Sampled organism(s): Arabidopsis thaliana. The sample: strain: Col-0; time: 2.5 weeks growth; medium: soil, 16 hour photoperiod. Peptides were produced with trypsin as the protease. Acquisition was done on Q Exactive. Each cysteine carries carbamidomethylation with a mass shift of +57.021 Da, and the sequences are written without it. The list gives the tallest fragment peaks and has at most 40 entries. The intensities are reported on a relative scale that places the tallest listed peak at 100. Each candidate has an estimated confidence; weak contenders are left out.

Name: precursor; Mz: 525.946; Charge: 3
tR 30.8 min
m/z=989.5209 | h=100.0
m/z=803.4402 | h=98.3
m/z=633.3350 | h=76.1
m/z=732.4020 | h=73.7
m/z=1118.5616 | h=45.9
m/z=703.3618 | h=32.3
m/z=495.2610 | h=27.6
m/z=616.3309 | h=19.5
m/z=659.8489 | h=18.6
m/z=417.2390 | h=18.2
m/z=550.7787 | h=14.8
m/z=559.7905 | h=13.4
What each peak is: 633.3350 is y6, 732.4020 is y7, 803.4402 is y8, 989.5209 is y9, 495.2610 is y9 2+, 1118.5616 is y10, 559.7905 is y10 2+, 616.3309 is y11 2+, 659.8489 is y12 2+, 703.3618 is y13 2+, 550.7787 is y10-H2O 2+
Assignment: AVSSLEWAVSEGKGR
Reliability: 99%
Next best: none
PTMs: none | Matched intensity: 97% | Backbone bonds with an ion: 8 of 14 | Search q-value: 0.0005 | Neutral mass: 1574.816 Da